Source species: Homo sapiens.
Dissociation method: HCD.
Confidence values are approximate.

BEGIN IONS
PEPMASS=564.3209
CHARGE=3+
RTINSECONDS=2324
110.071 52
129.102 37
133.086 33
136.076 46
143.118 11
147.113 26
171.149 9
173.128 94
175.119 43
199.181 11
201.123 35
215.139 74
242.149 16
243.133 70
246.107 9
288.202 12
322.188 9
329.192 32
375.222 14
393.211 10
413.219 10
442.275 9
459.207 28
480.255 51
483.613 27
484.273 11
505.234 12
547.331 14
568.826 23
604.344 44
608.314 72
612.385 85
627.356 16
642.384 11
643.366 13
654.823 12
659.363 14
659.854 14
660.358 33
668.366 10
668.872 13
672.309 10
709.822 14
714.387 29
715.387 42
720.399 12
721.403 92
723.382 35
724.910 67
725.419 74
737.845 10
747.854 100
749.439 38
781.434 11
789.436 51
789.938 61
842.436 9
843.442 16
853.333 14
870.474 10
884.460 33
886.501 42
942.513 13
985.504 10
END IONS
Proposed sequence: IEIQAHLHHPNILR (99%)
Formula: C76H123N25O19
Theoretical neutral mass: 1689.9427 Da
Mass error: -1.1 ppm
Share of listed intensity explained: 40%
Bonds covered: 10 of 13
Taxon: Homo sapiens
Assigned peaks: 175.119 is y1 | 288.202 is y2 | 612.385 is y5 | 749.439 is y6 | 375.222 is y6²⁺ | 886.501 is y7 | 568.826 is y9²⁺ | 604.344 is y10²⁺ | 668.366 is y11²⁺ | 724.910 is y12²⁺ | 483.613 is y12³⁺ | 789.436 is y13²⁺ | 243.133 is b2 | 484.273 is b4 | 942.513 is b8 | 659.854 is y11-NH3²⁺ | 215.139 is a2 | 322.188 is AHL internal | 110.071 is immonium H | 668.872 is y11²⁺ isotope | 789.938 is y13²⁺ isotope